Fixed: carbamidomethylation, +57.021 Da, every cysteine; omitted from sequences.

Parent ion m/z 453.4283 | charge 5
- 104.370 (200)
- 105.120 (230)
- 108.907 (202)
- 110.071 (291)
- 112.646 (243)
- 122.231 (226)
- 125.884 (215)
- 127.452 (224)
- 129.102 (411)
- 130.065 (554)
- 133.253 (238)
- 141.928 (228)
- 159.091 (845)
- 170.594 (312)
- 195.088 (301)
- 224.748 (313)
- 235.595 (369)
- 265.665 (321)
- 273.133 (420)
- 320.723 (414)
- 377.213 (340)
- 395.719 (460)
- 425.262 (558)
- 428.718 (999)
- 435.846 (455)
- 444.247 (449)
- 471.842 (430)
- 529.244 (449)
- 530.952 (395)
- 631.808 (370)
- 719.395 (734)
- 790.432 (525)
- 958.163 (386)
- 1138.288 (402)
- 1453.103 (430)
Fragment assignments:
110.071 → immonium H
129.102 → y1-H2O+
159.091 → immonium W
395.719 → y8++
428.718 → b7++
529.244 → b9-NH3++
719.395 → y7+
790.432 → y8+
Top hit: LNRQQTDM[Oxidation]AVNWAGGLHHAK
Est. probability: 0.60
Neutral mass: 2262.105 Da

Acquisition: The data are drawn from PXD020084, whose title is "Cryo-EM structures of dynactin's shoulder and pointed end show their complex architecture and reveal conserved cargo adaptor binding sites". Species of origin: Homo sapiens. The digest was prepared with trypsin. Recorded on Orbitrap Fusion Lumos.